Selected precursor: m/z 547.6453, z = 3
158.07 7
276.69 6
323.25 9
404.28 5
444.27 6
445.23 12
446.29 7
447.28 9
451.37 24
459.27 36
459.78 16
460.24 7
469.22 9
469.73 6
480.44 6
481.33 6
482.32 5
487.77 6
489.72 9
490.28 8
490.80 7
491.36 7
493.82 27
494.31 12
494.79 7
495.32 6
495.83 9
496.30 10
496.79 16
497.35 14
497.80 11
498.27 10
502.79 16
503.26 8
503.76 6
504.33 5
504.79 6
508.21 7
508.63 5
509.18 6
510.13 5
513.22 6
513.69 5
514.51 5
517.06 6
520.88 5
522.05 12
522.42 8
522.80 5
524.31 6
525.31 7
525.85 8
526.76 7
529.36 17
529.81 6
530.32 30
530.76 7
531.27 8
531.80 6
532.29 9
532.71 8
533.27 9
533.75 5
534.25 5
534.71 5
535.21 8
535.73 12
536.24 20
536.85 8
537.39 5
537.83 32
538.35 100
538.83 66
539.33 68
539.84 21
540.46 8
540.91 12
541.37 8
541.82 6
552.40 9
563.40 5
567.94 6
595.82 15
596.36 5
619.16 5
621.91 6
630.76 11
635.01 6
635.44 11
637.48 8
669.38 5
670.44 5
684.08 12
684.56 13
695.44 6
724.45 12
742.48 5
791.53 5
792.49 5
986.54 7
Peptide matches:
- [iTRAQ8plex]-AGQENISVSK[iTRAQ8plex]	fair, 65%
Observed mass: 1639.914 Da
Fragment ions: 451.37 -> y1 +K[iTRAQ8plex] | 538.35 -> y2 +S | 637.48 -> y3 +V | 724.45 -> y4 +S | 459.27 -> b6²⁺ | 502.79 -> b7²⁺ +S | 552.40 -> b8²⁺ +V | 493.82 -> b7-H2O²⁺ | 533.27 -> a3 | 595.82 -> b9²⁺ or y8-H2O²⁺

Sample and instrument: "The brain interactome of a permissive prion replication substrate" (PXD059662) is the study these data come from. Organism: Mus musculus. The sample: material: brain; treatment: in vivo formaldehyde crosslinking (transcardiac perfusion); extract: anti-PrP immunoprecipitation eluate (HuM-D18 Fab), tryptic peptides. Proteins were subjected to digestion with trypsin. The spectra come from Orbitrap Fusion, and fragmentation was by CID. Fragments were measured at unit resolution, so match them within 0.5 m/z.